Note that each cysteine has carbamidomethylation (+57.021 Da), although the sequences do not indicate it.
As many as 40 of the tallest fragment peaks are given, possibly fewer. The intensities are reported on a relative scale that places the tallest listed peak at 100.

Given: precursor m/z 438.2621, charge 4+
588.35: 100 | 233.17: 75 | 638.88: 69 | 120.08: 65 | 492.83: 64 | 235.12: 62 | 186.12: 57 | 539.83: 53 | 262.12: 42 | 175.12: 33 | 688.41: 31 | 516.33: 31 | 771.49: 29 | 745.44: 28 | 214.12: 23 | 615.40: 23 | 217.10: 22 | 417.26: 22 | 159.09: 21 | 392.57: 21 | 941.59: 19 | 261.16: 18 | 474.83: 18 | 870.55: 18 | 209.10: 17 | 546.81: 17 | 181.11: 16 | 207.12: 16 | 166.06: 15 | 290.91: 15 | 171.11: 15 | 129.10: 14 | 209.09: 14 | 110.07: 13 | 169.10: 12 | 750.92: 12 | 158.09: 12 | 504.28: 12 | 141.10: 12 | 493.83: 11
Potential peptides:
1. IFNVTPHAVGVVVNKR (99%)
Calculated monoisotopic mass: 1749.0050 Da
Mass error: +8.2 ppm
Explained intensity: 78%
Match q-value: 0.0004
Protein's organism: Mytilus galloprovincialis
Stretches of unproven order: I1-F2, G10-V11, N14-K15
Identified fragments:
588.35: 100 <y11 2+> | 233.17: 75 <a2> | 638.88: 69 <y12 2+> | 120.08: 65 <imm F> | 492.83: 64 <none> | 235.12: 62 <internal PH> | 186.12: 57 <internal NV-CO> | 539.83: 53 <y10 2+> | 262.12: 42 <internal FN> | 175.12: 33 <y1> | 688.41: 31 <y13 2+> | 516.33: 31 <y4> | 771.49: 29 <y7> | 745.44: 28 <y14 2+> | 214.12: 23 <internal NV> | 615.40: 23 <y5> | 217.10: 22 <none> | 417.26: 22 <y3> | 159.09: 21 <none> | 392.57: 21 <y11 3+> | 941.59: 19 <y9> | 261.16: 18 <b2> | 474.83: 18 <none> | 870.55: 18 <y8> | 209.10: 17 <internal HA> | 546.81: 17 <none> | 181.11: 16 <internal HA-CO> | 207.12: 16 <internal PH-CO> | 166.06: 15 <none> | 290.91: 15 <none> | 171.11: 15 <internal AV> | 129.10: 14 <none> | 209.09: 14 <none> | 110.07: 13 <imm H> | 169.10: 12 <none> | 750.92: 12 <none> | 158.09: 12 <y1-NH3> | 504.28: 12 <none> | 141.10: 12 <none> | 493.83: 11 <none>

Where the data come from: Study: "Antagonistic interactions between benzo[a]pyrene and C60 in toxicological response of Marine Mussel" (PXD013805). Sample origin: Mytilus galloprovincialis. Digestive gland homogenised in RIPA buffer; 100 µg protein digested by FASP with trypsin, STAGE-tip cleanup; nano RSLC separation, positive ESI on Orbitrap Velos Pro, data-dependent top-10 CID, label-free. Recorded for this sample: material: digestive gland. The protease used was trypsin. Instrument: LTQ Orbitrap Velos.